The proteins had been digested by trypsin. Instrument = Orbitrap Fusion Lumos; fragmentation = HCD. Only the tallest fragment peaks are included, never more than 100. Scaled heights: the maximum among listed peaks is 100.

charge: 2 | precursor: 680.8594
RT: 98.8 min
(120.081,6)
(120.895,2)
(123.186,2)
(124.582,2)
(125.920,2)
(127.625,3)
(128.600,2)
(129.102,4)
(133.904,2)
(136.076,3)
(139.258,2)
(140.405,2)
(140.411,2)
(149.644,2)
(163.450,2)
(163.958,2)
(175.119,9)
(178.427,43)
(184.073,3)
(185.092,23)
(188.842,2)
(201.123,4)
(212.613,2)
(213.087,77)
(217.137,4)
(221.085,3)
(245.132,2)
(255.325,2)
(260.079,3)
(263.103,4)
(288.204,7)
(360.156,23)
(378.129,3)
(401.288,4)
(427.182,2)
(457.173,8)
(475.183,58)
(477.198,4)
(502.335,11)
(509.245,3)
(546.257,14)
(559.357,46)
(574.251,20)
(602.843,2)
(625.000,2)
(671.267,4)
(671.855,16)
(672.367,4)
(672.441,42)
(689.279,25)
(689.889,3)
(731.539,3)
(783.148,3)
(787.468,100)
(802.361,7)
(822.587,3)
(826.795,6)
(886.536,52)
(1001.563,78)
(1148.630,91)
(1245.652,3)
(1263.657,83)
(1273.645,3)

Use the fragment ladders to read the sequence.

The precursor sits at m/z 680.8594 with charge 2+, so the neutral mass is 1359.704 Da.

y ladder as read from the C-terminus, with water plus a proton (19.018) as the base:
y1 175.119: +156.101 = R
y2 288.204: +113.085 = L/I
y3 401.288: +113.084 = L/I
y4 502.335: +101.047 = T
y5 559.357: +57.022 = G
y6 672.441: +113.084 = L/I
y7 787.468: +115.027 = D
y8 886.536: +99.068 = V
y9 1001.563: +115.027 = D
y10 1148.630: +147.067 = F
y11 1263.657: +115.027 = D
Between the last y ion and the whole peptide (MH+): 97.05 = P

With a proton (1.007) as the starting point, the b ladder from the N-terminus reads:
b2 213.087: +212.080 = a gap consistent with D + P
b3 360.156: +147.069 = F
b4 475.183: +115.027 = D
b5 574.251: +99.068 = V
b6 689.279: +115.028 = D
b7 802.361: +113.082 = L/I

Spectrum assigned to PDFDVDLGTILR (calc. 1359.703 Da). The steps do not tell L from I, so the letters chosen there are not shown by the ladders.

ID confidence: 99%
Identified fragments: 120.081 imm. F; 175.119 y1; 185.092 a2; 213.087 b2; 263.103 int. DF; 288.204 y2; 360.156 b3; 378.129 int. DFD; 401.288 y3; 457.173 b4-H2O; 475.183 b4; 477.198 int. DFDV; 502.335 y4; 546.257 a5; 559.357 y5; 574.251 b5; 671.267 b6-H2O; 671.855 parent-H2O^2; 672.441 y6; 689.279 b6; 787.468 y7; 802.361 b7; 886.536 y8; 1001.563 y9; 1148.630 y10; 1245.652 y11-H2O; 1263.657 y11